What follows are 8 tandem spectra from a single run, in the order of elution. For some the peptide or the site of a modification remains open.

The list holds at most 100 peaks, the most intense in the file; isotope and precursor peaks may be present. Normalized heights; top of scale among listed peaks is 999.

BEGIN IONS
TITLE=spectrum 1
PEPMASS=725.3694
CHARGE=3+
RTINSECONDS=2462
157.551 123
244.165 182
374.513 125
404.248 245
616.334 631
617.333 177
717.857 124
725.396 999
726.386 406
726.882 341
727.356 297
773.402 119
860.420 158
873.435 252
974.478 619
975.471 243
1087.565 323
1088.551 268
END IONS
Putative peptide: LNKDTAGTGTQITEQPDGSLK
P(correct): 90%
Matched intensity: 45%; Taxon: Cupriavidus metallidurans; Stretches of unproven order: L1-Q11, E14-Q15, P16-D17, G18-K21
Identified fragments: 404.248 = y4, 616.334 = y6, 873.435 = y8, 974.478 = y9, 1087.565 = y10, 727.356 = y7-NH3, 617.333 = y6 M+1

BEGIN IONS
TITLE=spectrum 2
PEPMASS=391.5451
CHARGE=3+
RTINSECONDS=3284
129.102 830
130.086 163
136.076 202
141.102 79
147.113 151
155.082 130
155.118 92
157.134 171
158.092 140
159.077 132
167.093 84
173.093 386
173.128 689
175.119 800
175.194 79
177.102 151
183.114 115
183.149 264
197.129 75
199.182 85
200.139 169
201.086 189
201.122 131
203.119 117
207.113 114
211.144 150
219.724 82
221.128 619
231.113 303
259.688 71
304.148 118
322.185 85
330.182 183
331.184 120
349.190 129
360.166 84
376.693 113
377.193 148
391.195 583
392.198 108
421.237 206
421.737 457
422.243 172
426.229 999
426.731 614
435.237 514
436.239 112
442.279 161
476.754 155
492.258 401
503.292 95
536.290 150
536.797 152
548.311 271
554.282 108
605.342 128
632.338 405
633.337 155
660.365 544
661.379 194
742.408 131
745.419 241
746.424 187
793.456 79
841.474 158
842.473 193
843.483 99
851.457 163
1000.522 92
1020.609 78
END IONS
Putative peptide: not identified

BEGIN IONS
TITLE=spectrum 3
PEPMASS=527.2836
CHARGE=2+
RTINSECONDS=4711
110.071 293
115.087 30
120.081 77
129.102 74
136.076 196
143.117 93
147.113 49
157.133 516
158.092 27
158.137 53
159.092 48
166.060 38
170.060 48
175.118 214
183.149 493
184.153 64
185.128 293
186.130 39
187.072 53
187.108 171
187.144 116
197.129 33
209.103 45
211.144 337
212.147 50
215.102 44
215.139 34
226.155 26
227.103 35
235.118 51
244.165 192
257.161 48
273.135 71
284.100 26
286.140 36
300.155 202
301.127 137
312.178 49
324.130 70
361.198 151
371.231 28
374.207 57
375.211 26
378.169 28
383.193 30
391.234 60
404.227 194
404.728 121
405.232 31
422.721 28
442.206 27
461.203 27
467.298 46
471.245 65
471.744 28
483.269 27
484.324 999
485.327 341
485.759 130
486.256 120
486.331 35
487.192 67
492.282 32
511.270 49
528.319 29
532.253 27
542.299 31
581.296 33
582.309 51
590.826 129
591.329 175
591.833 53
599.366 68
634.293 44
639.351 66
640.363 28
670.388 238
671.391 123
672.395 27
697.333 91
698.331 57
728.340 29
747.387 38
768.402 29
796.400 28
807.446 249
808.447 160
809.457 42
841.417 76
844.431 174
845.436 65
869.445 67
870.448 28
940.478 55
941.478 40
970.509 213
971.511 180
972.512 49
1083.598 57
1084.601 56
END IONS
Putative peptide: IATEFTFPK
P(correct): 99%
Matched intensity: 17%; Taxon: Cupriavidus metallidurans; Stretches of unproven order: T3-E4
Identified fragments: 147.113 = y1, 244.165 = y2, 391.234 = y3, 492.282 = y4, 639.351 = y5, 869.445 = y7, 940.478 = y8, 185.128 = b2, 129.102 = y1-H2O, 226.155 = y2-H2O, 374.207 = y3-NH3, 157.133 = a2, 120.081 = Imm-F, 158.137 = a2 M+1, 186.130 = b2 M+1, 375.211 = y3-NH3 M+1, 870.448 = y7 M+1, 941.478 = y8 M+1
Likely co-fragmented peptide: IADVPIYHADPIVR, 3+, precursor 526.96. Ions: 175.118 = y1, 300.155 = b3, 484.324 = y4, 670.388 = y6, 807.446 = y7, 970.509 = y8, 1083.598 = y9

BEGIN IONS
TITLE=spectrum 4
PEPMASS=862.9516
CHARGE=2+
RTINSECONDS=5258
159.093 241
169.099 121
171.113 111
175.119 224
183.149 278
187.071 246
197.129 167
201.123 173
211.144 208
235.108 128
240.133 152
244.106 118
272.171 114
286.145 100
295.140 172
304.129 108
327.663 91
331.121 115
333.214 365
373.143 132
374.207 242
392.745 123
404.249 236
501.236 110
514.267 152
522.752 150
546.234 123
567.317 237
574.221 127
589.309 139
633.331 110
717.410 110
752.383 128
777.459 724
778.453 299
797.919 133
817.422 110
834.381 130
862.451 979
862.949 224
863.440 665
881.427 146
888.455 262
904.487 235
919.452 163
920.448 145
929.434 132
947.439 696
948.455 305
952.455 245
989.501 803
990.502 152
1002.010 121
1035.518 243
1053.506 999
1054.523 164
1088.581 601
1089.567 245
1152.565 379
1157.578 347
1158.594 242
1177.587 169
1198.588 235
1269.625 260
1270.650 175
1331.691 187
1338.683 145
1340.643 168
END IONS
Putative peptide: no reliable match

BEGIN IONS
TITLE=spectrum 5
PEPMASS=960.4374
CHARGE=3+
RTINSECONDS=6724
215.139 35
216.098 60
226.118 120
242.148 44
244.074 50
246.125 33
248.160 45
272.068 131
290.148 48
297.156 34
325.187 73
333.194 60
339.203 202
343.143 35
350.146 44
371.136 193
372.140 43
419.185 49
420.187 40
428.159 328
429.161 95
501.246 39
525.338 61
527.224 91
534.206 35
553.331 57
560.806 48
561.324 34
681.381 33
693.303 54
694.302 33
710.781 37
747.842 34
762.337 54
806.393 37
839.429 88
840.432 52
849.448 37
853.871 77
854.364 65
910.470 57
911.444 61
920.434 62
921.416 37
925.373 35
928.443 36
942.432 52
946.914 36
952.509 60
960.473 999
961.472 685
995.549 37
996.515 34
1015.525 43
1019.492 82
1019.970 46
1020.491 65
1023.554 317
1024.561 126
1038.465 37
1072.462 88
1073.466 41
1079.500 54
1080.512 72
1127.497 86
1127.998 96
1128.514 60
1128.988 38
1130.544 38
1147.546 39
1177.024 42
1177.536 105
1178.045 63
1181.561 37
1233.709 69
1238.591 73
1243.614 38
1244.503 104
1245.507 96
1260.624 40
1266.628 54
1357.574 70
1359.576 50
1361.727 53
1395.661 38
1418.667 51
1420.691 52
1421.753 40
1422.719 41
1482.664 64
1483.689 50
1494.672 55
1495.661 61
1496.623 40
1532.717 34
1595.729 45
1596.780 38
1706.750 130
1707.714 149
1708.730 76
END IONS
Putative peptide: unidentified

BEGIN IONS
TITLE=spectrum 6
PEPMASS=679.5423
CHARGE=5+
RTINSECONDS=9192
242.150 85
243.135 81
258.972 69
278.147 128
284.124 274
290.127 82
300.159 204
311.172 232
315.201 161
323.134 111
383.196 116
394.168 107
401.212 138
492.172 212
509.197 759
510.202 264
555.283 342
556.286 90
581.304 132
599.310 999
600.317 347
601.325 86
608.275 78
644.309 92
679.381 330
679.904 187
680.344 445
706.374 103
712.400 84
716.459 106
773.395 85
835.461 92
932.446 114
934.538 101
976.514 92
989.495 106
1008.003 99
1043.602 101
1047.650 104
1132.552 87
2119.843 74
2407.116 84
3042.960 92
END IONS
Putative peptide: unknown

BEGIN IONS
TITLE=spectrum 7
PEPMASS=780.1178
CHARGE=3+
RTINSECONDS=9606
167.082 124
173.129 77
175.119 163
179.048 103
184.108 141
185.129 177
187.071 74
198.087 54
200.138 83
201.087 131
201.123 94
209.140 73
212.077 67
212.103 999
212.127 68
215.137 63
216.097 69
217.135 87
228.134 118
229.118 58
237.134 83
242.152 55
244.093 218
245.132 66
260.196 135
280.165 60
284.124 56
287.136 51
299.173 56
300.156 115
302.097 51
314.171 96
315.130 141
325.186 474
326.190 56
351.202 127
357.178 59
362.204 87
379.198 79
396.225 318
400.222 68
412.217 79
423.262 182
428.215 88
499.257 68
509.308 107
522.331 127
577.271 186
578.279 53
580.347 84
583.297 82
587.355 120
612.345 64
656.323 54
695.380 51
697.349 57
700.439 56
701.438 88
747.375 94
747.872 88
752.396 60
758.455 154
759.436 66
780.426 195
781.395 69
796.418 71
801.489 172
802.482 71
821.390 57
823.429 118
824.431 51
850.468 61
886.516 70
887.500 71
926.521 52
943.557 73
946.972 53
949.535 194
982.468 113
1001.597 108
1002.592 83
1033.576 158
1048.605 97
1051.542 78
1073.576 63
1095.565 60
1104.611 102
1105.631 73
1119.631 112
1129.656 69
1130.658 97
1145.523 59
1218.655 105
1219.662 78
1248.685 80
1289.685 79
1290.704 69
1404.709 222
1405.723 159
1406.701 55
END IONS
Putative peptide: VGGTGILSQLPSVQSLTLAELVR
P(correct): 90%
Matched intensity: 10%; Taxon: Cupriavidus metallidurans; Stretches of unproven order: V1-L10, P11-V13, S15-L16, A19-V22
Identified fragments: 175.119 = y1, 587.355 = y5, 700.439 = y6, 801.489 = y7, 1001.597 = y9, 1129.656 = y10, 926.521 = b10, 580.347 = b7-H2O, 796.418 = b9-NH3, 1002.592 = y9 M+1, 1130.658 = y10 M+1

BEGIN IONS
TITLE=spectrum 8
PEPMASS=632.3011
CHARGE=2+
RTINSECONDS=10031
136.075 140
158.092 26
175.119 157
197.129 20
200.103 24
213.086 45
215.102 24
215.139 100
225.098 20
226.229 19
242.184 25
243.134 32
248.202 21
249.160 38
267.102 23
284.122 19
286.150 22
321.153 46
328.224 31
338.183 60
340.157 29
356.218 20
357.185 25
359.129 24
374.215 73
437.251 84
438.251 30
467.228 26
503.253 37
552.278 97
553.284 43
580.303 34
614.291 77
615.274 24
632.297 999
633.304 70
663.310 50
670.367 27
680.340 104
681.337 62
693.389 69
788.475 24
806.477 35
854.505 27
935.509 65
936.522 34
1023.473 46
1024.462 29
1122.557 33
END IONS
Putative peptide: not identified

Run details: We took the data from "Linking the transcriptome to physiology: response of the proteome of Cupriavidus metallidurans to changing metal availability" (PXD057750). The sample material stems from Cupriavidus metallidurans CH34. Sample conditions: medium: Tris-buffered mineral salt medium with sodium gluconate. Digestion was done with trypsin. Fragment spectra were generated by HCD and measured on Orbitrap Exploris 480.